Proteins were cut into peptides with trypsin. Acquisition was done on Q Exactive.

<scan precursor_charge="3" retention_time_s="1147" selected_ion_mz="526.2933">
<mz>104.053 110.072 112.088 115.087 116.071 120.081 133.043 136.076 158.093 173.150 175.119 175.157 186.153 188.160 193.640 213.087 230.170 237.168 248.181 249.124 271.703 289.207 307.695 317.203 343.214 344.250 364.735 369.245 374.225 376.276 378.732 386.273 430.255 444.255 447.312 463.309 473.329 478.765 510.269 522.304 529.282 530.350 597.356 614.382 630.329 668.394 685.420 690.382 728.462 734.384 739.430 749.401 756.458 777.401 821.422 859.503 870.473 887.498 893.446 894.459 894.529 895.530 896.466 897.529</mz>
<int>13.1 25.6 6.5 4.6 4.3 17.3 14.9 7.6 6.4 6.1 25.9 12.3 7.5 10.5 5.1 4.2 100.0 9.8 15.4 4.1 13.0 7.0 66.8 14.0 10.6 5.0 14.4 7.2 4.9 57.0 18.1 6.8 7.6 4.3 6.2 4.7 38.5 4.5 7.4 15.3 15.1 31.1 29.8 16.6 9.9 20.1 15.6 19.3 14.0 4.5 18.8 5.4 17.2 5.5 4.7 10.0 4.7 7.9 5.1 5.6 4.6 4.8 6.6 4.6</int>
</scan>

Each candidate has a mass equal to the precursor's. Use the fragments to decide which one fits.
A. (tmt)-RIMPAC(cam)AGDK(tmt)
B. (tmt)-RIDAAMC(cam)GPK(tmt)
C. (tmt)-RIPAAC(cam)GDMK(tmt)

The answer is (tmt)-RIDAAMC(cam)GPK(tmt), option B. Ion types: b and y; matched: 3 for A, 16 for B and 3 for C.

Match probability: 0.99
Annotated peaks: imm. M (104.053) | imm. R-17 (112.088) | imm. C(cam) (133.043) | b1^2 (193.640) | tag ion (230.170) | y2^2 (237.168) | b3^2 (307.695) | b4^2 (343.214) | y1 (376.276) | b5^2 (378.732) | b1 (386.273) | b6^2 (444.255) | y2 (473.329) | y3 (530.350) | b3-17 (597.356) | b3 (614.382) | b4-17 (668.394) | b4 (685.420) | y4 (690.382) | a5 (728.462) | b5-17 (739.430) | b5 (756.458) | y5 (821.422) | a6 (859.503) | b6-17 (870.473) | b6 (887.498)